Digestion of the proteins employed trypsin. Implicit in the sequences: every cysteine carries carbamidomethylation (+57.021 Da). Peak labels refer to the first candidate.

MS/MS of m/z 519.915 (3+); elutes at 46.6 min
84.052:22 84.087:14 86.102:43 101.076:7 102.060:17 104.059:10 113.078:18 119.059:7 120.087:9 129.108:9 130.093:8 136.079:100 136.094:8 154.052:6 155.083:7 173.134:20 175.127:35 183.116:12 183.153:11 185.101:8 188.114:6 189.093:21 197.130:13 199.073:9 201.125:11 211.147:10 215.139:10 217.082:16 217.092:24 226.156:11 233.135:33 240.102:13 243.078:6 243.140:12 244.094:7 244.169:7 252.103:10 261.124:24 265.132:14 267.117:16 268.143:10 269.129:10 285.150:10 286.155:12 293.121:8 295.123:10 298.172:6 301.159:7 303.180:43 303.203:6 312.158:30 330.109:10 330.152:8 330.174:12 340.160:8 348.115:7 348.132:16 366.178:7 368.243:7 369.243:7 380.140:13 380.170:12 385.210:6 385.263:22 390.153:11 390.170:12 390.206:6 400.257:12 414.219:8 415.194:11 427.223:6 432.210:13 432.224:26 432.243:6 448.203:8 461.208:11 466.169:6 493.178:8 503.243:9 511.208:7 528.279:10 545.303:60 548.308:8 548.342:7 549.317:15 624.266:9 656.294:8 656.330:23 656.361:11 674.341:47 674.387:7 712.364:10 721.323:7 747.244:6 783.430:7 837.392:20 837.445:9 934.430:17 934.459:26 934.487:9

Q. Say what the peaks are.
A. y2 at 303.180 | y3 at 432.224 | y4 at 545.303 | y5 at 674.341 | y6 at 837.392 | y7 at 934.459 | b2 at 201.125 | b3 at 330.174 | b4 at 461.208 | b5 at 624.266 | b6 at 721.323 | y2-NH3 at 286.155 | y3-H2O at 414.219 | y3-NH3 at 415.194 | y4-NH3 at 528.279 | y5-H2O at 656.330 | b2-H2O at 183.116 | b3-H2O at 312.158 | a2 at 173.134 | int PYE at 390.170 | int PYEI at 503.243

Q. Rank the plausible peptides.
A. ISEMYPYEIEQR (confidence 99%)

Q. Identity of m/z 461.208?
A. The signal at m/z 461.208 corresponds to b4, namely the first 4 residues (ISEM), charge 1+.

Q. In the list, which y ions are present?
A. y2, y3, y4, y5, y6 and y7.